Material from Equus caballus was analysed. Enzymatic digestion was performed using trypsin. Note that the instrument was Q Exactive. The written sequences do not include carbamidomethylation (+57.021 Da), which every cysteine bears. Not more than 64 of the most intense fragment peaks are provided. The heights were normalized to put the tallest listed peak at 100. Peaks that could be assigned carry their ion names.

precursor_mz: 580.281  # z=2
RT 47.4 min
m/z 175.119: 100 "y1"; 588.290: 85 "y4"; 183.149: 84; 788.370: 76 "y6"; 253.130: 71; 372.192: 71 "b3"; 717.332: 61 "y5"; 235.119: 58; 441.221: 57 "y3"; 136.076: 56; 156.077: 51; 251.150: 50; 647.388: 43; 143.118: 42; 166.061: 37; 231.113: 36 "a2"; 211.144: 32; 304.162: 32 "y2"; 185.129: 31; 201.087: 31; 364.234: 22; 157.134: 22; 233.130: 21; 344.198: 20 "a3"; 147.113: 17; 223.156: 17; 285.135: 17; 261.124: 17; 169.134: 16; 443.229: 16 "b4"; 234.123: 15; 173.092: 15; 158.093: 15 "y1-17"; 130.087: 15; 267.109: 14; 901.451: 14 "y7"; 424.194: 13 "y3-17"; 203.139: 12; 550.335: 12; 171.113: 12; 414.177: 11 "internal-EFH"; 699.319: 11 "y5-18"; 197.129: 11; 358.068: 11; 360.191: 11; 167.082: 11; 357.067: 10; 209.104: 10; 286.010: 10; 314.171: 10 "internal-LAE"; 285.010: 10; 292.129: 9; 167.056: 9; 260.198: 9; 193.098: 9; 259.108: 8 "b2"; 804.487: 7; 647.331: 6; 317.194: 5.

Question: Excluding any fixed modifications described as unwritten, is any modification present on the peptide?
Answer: Yes, the peptide is modified: cyclisation to pyroglutamate on the N-terminus.

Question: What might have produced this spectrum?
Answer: [Gln->pyro-Glu]-QFLAEFHER
Match confidence: very high, 99%

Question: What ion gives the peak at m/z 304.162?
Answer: It is y2 at m/z 304.162: the last 2 residues (ER), charge 1+.